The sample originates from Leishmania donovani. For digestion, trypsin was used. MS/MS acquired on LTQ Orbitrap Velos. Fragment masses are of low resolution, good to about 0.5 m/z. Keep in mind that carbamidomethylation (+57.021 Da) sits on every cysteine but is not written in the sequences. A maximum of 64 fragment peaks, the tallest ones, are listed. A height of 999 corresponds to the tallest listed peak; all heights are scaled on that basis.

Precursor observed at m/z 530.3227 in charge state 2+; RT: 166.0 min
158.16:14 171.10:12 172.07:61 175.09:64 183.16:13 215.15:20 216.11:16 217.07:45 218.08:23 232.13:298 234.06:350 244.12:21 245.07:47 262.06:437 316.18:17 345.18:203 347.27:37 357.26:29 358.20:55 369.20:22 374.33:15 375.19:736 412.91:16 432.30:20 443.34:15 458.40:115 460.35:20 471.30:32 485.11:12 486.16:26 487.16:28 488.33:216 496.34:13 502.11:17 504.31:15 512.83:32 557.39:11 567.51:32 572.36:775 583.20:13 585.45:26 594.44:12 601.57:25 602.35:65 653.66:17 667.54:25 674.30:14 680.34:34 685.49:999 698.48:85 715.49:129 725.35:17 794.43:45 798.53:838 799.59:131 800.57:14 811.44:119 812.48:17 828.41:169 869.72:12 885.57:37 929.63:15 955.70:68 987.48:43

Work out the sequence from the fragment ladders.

The 2+ precursor ion, m/z 530.3227, has neutral mass 1058.631 Da.

y series (read from the C-terminus; start 19.018, water plus a proton):
y1 175.09: +156.07 = R
y2 232.13: +57.04 = G
y3 345.18: +113.05 = L/I
y4 458.40: +113.22 = L/I
y5 572.36: +113.96 = N
y6 685.49: +113.13 = L/I
y7 798.53: +113.04 = L/I
Last y ion to whole peptide (MH+): 261.11 = maybe C(+57.02) + T, or F + N, or M(+15.99) + N; order not shown

b ions in order from the N-terminus, measured from a proton (1.007):
b2 262.06: +261.05 = maybe C(+57.02) + T, or F + N, or M(+15.99) + N; order not shown
b3 375.19: +113.13 = L/I
b4 488.33: +113.14 = L/I
b5 602.35: +114.02 = N
b6 715.49: +113.14 = L/I
b7 828.41: +112.92 = L/I
b8 885.57: +57.16 = G
The whole peptide (MH+ - H2O) lies 156.06 above the last b ion, matching R

These steps get as far as <gap 261.05>LLNLLGR, leaving the gaps open. Read L as L or I.

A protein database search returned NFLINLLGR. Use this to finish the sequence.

261.05 Da is NF, whose residues add up to 261.111.
The peptide's calculated mass is 1058.624 Da.

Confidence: confident
Fragment ions:
y1: 175.09
y2: 232.13
a2: 234.06
b2-18: 244.12
b2-17: 245.07
b2: 262.06
y3: 345.18
a3: 347.27
b3-18: 357.26
b3-17: 358.20
b3: 375.19
y4: 458.40
b4-17: 471.30
b4: 488.33
y5: 572.36
b5-17: 585.45
b5: 602.35
y6: 685.49
b6-17: 698.48
b6: 715.49
y7: 798.53
y7 M+1: 799.59
b7-17: 811.44
b7-17 M+1: 812.48
b7: 828.41
b8: 885.57